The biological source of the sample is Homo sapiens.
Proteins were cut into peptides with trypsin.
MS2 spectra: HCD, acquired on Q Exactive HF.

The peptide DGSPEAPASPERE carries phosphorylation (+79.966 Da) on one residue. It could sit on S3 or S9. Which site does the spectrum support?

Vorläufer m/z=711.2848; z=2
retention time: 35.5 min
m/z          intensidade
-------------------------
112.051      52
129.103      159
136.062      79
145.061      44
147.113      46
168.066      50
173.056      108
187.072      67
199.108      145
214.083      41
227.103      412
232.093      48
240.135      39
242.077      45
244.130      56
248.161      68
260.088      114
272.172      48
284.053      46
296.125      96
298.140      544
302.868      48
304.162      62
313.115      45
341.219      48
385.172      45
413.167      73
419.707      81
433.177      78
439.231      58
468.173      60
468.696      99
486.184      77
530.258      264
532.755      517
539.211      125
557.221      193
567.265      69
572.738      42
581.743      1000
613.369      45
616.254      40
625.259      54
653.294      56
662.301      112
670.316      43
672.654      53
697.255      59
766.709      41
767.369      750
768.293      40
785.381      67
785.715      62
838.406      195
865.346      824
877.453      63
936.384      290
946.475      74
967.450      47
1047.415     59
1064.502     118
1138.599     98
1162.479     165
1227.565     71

DGSPEAPAS(+79.97)PERE, modified at S9. There is a fit between y10²⁺ at 581.743, y7 at 865.346 and y8 at 936.384 and S9, and none between y10²⁺ at 581.743, y7 at 865.346 and y8 at 936.384 and S3.

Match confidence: high, 99%
Ion assignments:
  304.162 y2
  530.258 y4
  697.255 y5
  768.293 y6
  865.346 y7
  433.177 y7²⁺
  936.384 y8
  468.696 y8²⁺
  1162.479 y10
  581.743 y10²⁺
  625.259 y11²⁺
  173.056 b2
  260.088 b3
  486.184 b5
  557.221 b6
  670.316 y6-H3PO4
  767.369 y7-H3PO4
  838.406 y8-H3PO4
  419.707 y8-H3PO4²⁺
  967.450 y9-H3PO4
  1047.415 y9-H2O
  1064.502 y10-H3PO4
  532.755 y10-H3PO4²⁺
  572.738 y10-H2O²⁺
  616.254 y11-H2O²⁺
  242.077 b3-H2O
  468.173 b5-H2O
  539.211 b6-H2O
  145.061 a2
  232.093 a3
  662.301 precursor-H3PO4²⁺
  199.108 int(PE-CO)
  227.103 int(PE)
  240.135 int(APA)
  298.140 int(PEA)
  385.172 int(SPEA)